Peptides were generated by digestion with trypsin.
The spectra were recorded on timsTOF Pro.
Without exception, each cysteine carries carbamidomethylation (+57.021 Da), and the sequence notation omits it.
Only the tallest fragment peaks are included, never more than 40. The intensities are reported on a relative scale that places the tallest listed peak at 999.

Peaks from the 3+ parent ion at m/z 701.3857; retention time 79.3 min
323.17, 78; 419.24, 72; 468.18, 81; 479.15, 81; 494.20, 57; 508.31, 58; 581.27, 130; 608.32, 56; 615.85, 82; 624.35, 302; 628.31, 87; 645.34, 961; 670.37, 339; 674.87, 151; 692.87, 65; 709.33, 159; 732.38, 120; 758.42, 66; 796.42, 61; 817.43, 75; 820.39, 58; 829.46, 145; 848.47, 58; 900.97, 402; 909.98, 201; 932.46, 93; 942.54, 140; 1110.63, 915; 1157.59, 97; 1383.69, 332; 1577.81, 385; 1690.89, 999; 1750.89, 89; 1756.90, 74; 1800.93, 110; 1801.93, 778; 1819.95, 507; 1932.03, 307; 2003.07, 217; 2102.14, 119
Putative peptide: VAIQLNDTHPALAIPELMR (almost certain, 99%)
Modified residues: none
Molecular formula: C93H156N26O27S
Calculated mass: 2101.1354 Da
Matched intensity: 74%
Cleavages seen: 14 of 18
Peak labels: y3+ = 419.24 | y5+ = 645.34 | y5++ = 323.17 | y6+ = 758.42 | y7+ = 829.46 | y8+ = 942.54 | y10+ = 1110.63 | y11++ = 624.35 | y12++ = 674.87 | y13++ = 732.38 | y14+ = 1577.81 | y15+ = 1690.89 | y16++ = 909.98 | y17+ = 1932.03 | y18+ = 2003.07 | y5-NH3+ = 628.31 | y16-H2O+ = 1800.93 | y16-NH3+ = 1801.93 | y16-H2O++ = 900.97 | b5-NH3+ = 508.31 | parent+ = 2102.14 | int. NDTH = 468.18